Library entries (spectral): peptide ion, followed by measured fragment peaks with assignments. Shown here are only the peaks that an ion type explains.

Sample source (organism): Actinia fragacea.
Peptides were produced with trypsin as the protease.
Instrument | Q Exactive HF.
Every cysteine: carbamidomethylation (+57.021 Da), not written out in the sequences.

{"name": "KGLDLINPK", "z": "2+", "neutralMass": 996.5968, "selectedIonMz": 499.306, "peaks": [[129.10,100,"y1-H2O"],[130.09,29,"y1-NH3"],[147.11,42,"y1"],[169.10,9,"b2-NH3"],[186.12,11,"b2"],[226.15,12,"y2-H2O"],[244.17,66,"y2"],[341.18,11,"y3-NH3"],[358.21,12,"y3"],[490.79,17,"parent-NH3^2+"],[699.40,36,"y6"],[754.44,11,"b7"],[812.48,14,"y7"],[869.51,45,"y8"]]}
Confidence in the match: confident